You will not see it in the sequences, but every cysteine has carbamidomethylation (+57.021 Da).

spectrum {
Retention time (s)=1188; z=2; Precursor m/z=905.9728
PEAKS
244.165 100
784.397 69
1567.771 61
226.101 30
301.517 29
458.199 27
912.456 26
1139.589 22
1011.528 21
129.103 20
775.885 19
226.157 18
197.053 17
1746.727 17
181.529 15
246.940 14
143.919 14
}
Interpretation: REGDVVAGQVQQGKDPK [probable, 90%]
Mods: none
Formula: C75H127N25O27
Monoisotopic mass: 1809.9333 Da
Share of listed intensity explained: 74%
Measured neutral mass: 1809.931 Da
Peak identities: y2 = 244.165, b4 = 458.199, b8 = 784.397, b9 = 912.456, b10 = 1011.528, b11 = 1139.589, b15 = 1567.771, y1-H2O = 129.103, y2-H2O = 226.157, b15-NH3++ = 775.885

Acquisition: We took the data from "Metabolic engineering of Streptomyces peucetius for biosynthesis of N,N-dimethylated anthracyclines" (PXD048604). Derived from Streptomyces peucetius subsp. caesius. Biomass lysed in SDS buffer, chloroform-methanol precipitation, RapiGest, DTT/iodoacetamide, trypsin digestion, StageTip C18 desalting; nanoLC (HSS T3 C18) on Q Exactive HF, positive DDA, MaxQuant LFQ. The digesting enzyme was trypsin. Which instrument and fragmentation? Q Exactive HF and HCD.